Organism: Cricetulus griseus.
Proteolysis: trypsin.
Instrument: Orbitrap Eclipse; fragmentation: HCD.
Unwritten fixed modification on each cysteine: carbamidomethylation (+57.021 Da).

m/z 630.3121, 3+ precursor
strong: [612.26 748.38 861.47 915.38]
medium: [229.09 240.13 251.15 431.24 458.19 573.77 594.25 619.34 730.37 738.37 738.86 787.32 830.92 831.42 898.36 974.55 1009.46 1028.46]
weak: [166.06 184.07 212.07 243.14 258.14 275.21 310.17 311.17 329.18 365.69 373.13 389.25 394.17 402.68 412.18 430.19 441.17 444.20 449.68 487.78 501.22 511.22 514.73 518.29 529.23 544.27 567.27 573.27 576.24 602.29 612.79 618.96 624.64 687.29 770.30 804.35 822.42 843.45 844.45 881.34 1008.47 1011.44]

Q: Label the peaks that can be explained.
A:
  275.21 y2 +KK
  389.25 y3 +N
  518.29 y4 +E
  619.34 y5 +T
  310.17 y5++
  748.38 y6 +E
  861.47 y7 +L
  431.24 y7++
  974.55 y8 +I
  487.78 y8++
  738.37 y12++
  830.92 y14++ +GK
  229.09 b2 +NN
  787.32 b7
  394.17 b7++
  915.38 b8 +Q
  458.19 b8++
  1028.46 b9 +I
  514.73 b9++
  730.37 y6-H2O
  365.69 y6-H2O++
  843.45 y7-H2O
  844.45 y7-NH3
  212.07 b2-NH3
  511.22 b5-H2O
  770.30 b7-NH3
  898.36 b8-NH3
  449.68 b8-NH3++
  1011.44 b9-NH3
  624.64 prec-NH3+++
  430.19 internal GKDE
  738.86 y12++ 13C
  831.42 y14++ 13C

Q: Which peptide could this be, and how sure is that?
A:
1) NNGKDEEQILETENKK 0.99

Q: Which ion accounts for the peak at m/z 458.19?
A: m/z 458.19 corresponds to b8++, i.e. the first 8 residues (NNGKDEEQ), charge 2+.

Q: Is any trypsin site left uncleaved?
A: Yes, 2: after K4 and K15.

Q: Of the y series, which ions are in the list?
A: y2, y3, y4, y5, y6, y7, y8, y12 and y14.

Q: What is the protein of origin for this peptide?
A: B-cell receptor-associated protein (Bcap29, A0A9J7G0D9), residues 164 to 179; it is shared, with other genes numbering 1.